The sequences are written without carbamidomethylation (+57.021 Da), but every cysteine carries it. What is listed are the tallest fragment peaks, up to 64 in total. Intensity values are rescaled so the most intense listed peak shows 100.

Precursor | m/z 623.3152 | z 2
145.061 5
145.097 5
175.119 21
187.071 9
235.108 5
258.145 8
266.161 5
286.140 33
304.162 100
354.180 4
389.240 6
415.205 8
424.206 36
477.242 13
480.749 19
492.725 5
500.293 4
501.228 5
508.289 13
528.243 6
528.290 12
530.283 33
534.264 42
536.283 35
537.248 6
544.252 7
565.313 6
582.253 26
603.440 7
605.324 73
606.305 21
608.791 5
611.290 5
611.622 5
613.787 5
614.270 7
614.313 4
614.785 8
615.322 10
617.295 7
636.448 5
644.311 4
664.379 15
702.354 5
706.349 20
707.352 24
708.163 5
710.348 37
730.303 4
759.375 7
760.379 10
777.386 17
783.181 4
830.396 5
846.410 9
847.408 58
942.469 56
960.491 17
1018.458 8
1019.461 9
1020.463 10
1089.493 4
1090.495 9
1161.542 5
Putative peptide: GEVLHKYDER
Reliability: confident, 99%
Formula: C54H84N16O18
Explained intensity: 55%
Bond coverage: 7 of 9
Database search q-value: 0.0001
Residues whose order the peaks leave open: G1-E2, Y7-D8
Interpreted peaks: {"175.12": "y1", "304.16": "y2", "582.25": "y4", "710.35": "y5", "847.41": "y6", "424.21": "y6++", "960.49": "y7", "480.75": "y7++", "530.28": "y8++", "187.07": "b2", "286.14": "b3", "536.28": "b5", "664.38": "b6", "942.47": "b8", "415.21": "y6-H2O++", "258.15": "a3", "508.29": "a5", "614.31": "parent-H2O++", "266.16": "internal-HK", "544.25": "internal-HKYD"}

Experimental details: Sampled organism(s): Toxoplasma gondii ME49. Sample conditions: extract: streptavidin enrichment of biotinylated proteins, in-gel tryptic digest. Proteolysis: trypsin.